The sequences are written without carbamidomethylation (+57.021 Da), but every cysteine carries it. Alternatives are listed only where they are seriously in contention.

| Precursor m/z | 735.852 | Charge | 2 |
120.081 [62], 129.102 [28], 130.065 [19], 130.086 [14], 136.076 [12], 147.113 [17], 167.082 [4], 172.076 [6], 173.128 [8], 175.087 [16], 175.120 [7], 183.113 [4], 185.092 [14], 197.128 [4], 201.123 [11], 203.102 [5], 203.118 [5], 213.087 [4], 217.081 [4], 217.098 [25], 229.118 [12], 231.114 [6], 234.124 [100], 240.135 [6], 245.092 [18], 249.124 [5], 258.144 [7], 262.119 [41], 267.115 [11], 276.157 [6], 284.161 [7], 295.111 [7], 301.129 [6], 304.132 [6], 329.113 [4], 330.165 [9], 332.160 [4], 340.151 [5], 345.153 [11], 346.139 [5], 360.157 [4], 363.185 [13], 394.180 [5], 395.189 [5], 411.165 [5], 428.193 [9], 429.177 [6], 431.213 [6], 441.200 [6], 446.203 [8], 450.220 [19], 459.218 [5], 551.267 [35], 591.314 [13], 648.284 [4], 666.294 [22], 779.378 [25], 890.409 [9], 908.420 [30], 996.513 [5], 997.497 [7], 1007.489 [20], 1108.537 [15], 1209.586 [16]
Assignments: 147.113 -> y1; 276.157 -> y2; 363.185 -> y3; 450.220 -> y4; 551.267 -> y5; 666.294 -> y6; 779.378 -> y7; 908.420 -> y8; 1007.489 -> y9; 1209.586 -> y11; 262.119 -> b2; 129.102 -> y1-H2O; 130.086 -> y1-NH3; 258.144 -> y2-H2O; 648.284 -> y6-H2O; 890.409 -> y8-H2O; 245.092 -> b2-NH3; 345.153 -> b3-H2O; 346.139 -> b3-NH3; 446.203 -> b4-H2O; 234.124 -> a2; 173.128 -> int. TV-CO; 183.113 -> int. TV-H2O; 185.092 -> int. TT-H2O; 201.123 -> int. TV; 203.102 -> int. TT; 217.081 -> int. DT; 229.118 -> int. VE; 231.114 -> int. FT-H2O; 249.124 -> int. FT; 330.165 -> int. TVE; 431.213 -> int. TTVE; 120.081 -> imm F
Peptide: NFTTVELDTSSEK
Probability: 99%
Chemical formula: C62H99N15O26 | Monoisotopic mass: 1469.6886 Da | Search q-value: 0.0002 | Protein: EF-hand domain-containing protein (TDE_2178, Q73KN9) | Protein positions: 243-255 | Protein's organism: Treponema denticola | Order not shown by the fragments: N1-F2

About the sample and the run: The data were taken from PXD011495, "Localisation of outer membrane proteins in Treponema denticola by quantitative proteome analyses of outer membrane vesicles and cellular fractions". The sample was sourced from Treponema denticola ATCC 35405. Label-free proteomics of Treponema denticola outer membrane vesicles and cellular fractions to localise outer membrane proteins and lipoproteins. Whole cell samples are compared with other fractions across replicates. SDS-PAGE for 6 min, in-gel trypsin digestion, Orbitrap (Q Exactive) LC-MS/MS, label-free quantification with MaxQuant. The sample: strain: ATCC 35405. The protease used was trypsin. Data were collected on Q Exactive.